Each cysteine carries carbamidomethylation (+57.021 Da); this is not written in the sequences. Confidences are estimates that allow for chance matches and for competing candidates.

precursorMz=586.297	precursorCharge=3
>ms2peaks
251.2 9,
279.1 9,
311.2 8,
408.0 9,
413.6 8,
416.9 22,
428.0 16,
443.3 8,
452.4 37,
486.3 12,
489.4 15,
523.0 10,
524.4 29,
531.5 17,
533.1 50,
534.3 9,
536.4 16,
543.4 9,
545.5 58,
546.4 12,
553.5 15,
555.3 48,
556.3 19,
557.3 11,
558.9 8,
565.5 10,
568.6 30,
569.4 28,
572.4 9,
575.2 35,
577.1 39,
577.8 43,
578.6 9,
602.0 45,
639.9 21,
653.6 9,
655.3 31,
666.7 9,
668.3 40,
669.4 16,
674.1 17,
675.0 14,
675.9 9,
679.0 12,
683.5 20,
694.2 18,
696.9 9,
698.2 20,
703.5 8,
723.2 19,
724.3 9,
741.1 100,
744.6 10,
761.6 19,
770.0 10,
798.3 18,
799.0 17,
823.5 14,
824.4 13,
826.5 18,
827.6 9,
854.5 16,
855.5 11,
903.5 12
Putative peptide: KVHSPPADAWLFCTK [near certain]
Formula: C81H121N21O21S
Calculated monoisotopic mass: 1755.8767 Da
Explained intensity: 26%
Cleavages seen: 6 of 14
From protein: Methionine aminopeptidase (CHLRE_06g279750v5, A8J1Z0)
Position in protein: 53-67
Protein's organism: Chlamydomonas reinhardtii
Observed mass: 1755.869 Da
Peaks accounted for: 545.5 = b10(2+), 555.3 = y4, 602.0 = b11(2+), 668.3 = y5, 452.4 = b9(2+) or b4, 416.9 = b8(2+), 854.5 = y6, 669.4 = y5 M+1, 903.5 = b9, 855.5 = y6 M+1, 653.6 = y11(2+), 408.0 = y3 or b8-H2O(2+), 696.9 = y12(2+)

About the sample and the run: The sample material stems from Chlamydomonas reinhardtii. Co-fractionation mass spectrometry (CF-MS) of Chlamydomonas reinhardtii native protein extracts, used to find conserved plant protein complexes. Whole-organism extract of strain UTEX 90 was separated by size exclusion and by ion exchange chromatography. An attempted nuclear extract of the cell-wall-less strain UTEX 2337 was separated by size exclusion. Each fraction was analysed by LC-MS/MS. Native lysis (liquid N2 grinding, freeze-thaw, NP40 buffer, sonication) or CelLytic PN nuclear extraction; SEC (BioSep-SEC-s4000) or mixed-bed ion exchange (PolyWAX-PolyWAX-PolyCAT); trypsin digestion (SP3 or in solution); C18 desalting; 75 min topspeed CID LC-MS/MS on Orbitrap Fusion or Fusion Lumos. Sample details: run type: fraction series; strain: UTEX 2337 (cell wall-less); material: whole cells; extract: nuclear extract (CelLytic PN kit); method: size exclusion fractionation (BioSep-SEC-s4000), Orbitrap Fusion; fraction: 34. For digestion, trypsin was used. Low-resolution MS/MS; allow 0.5 m/z on fragment masses.